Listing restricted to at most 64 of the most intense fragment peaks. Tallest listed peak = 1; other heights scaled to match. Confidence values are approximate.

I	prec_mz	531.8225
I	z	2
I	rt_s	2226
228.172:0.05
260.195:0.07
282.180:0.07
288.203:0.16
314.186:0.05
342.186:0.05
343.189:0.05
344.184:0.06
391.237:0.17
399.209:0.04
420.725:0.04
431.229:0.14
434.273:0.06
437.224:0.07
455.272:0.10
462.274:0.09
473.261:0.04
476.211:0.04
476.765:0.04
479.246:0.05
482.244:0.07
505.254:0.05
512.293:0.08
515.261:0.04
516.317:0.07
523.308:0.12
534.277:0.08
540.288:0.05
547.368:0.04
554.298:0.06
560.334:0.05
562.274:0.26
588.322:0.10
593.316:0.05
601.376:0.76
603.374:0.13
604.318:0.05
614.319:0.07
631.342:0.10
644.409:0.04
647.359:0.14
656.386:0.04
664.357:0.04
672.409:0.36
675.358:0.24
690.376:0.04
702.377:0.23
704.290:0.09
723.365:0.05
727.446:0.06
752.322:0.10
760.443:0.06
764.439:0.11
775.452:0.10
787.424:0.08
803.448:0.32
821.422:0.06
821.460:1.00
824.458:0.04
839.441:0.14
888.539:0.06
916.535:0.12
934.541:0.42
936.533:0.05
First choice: KIGYPIMIK - confident
Mods: none
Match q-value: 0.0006
Observed mass: 1061.630 Da
Order not fixed by the main ion series: P5-I6
What each peak is: 260.195 y2+ | 282.180 b3-NH3+ | 342.186 int. PIM | 391.237 y3+ | 431.229 int. IGYP | 434.273 a4+ | 455.272 int. PIMI | 462.274 b4+ | 523.308 parent-NH3++ | 601.376 y5+ | 672.409 b6+ | 764.439 y6+ | 775.452 a7+ | 803.448 b7+ | 821.460 y7+ | 888.539 a8+ | 916.535 b8+ | 934.541 y8+

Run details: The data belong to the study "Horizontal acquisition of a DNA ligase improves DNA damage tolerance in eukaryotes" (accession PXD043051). Organism: Adineta vaga. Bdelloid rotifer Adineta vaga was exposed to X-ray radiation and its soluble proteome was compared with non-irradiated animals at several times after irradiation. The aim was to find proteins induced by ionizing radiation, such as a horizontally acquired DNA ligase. Sample details: material: whole animal soluble protein extract. enzyme=trypsin. Mass spectrometer used: timsTOF Pro.